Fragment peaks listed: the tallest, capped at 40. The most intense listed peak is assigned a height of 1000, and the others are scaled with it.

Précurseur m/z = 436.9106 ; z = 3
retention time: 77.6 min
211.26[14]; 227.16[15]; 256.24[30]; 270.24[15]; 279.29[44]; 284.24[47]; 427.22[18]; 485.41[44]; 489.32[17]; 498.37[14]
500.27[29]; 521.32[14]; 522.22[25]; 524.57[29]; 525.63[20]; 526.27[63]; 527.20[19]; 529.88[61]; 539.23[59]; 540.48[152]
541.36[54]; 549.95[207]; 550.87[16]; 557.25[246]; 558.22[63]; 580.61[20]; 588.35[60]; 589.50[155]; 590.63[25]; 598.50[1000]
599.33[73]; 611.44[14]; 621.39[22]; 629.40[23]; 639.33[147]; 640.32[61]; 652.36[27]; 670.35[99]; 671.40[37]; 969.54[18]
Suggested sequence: LPESLVLGTDHK - very high
Formula: C58H97N15O19
Mass error: +1.1 ppm
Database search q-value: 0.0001
Protein: Thiol:disulfide interchange protein (B9G79_04535, A0A1Z3N608)
Measured neutral mass: 1307.710 Da
Order not shown by the fragments: L5-V6, T9-D10, H11-K12
Peak assignments: {"279.29": "y(5)^2", "284.24": "y(2)", "427.22": "b(4)", "485.41": "y(9)^2", "500.27": "y(4)", "522.22": "b(5)-H2O", "539.23": "y(5)-H2O", "549.95": "y(10)^2", "557.25": "y(5)", "558.22": "y(5) 13C", "589.50": "y(11)-H2O^2", "598.50": "y(11)^2", "621.39": "b(6)-H2O", "639.33": "b(6)", "640.32": "b(6) 13C", "652.36": "y(6)-H2O", "670.35": "y(6)", "671.40": "y(6) 13C", "969.54": "y(9)"}

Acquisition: Sample details: organism: Bdellovibrio bacteriovorus; material: cells; extract: sucrose gradient top fraction (soluble cytosolic proteins); method: LTQ Orbitrap Velos, CID, 120 min stepped gradient. Digestion was done with trypsin. Acquired with CID fragmentation. Fragment tolerance: 0.5 m/z.